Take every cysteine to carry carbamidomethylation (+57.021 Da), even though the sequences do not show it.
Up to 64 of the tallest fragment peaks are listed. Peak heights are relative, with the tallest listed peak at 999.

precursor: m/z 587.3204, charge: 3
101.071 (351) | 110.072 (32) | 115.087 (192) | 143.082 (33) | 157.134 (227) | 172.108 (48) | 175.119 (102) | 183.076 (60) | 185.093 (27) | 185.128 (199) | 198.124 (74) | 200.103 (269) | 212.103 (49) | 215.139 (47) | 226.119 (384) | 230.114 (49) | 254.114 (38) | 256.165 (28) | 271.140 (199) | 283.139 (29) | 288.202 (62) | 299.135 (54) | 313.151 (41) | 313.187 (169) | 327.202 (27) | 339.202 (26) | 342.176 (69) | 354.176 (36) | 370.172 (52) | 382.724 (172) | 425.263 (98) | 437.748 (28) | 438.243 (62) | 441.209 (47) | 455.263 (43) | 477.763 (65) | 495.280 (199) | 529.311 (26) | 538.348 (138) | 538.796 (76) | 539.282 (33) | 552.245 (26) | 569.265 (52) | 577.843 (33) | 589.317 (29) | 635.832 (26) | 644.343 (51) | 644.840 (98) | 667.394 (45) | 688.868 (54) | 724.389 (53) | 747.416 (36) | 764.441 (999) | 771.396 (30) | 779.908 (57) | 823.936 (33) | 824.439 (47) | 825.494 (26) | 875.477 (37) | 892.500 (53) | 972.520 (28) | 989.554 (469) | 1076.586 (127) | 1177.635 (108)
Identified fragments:
- 101.07: immonium Q
- 110.07: immonium H
- 115.09: internal-AA-CO
- 143.08: internal-AA
- 157.13: a2
- 172.11: internal-AQ-CO
- 175.12: y1
- 185.09: internal-SP
- 185.13: b2
- 198.12: internal-PQ-CO
- 200.10: internal-AQ
- 212.10: internal-QT-H2O
- 226.12: internal-PQ
- 230.11: internal-QT
- 271.14: internal-AQA
- 288.20: y2
- 313.15: internal-SPQ
- 313.19: b3
- 342.18: internal-AQAA
- 382.72: y6++
- 425.26: y3
- 437.75: y7-H2O++
- 455.26: b5
- 495.28: y8++
- 538.35: y4
- 538.80: y9++
- 589.32: y10++
- 644.34: y11-H2O++
- 644.84: y11-NH3++
- 667.39: y5
- 688.87: y12++
- 724.39: y13++
- 747.42: y6-NH3
- 764.44: y6
- 771.40: b8
- 779.91: y14-NH3++
- 823.94: y15++
- 824.44: y15++ M+1
- 875.48: y7-NH3
- 892.50: y7
- 972.52: y8-NH3
- 989.55: y8
- 1076.59: y9
- 1177.64: y10
Proposed peptide: IAQAAQTSPQPELHLR
Est. probability: 0.99
Close rivals: none
PTMs: none | Elemental formula: C76H126N24O24 | Theoretical neutral mass: 1758.9377 Da | Precursor error: +1.0 ppm | Taxon: Burkholderia thailandensis | Order not shown by the fragments: none

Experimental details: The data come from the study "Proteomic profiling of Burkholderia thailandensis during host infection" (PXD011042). Species in the dataset: Homo sapiens and Burkholderia thailandensis. Click reaction with biotin-alkyne and streptavidin enrichment; short SDS-PAGE lane cut into 10 bands, in-gel trypsin digestion; nanoLC C18 coupled to Q Exactive, data-dependent top-15, label-free spectral counting. Sample conditions: extract: total lysate (input); fraction: gel band 10. Protease: trypsin. Data acquired on Q Exactive.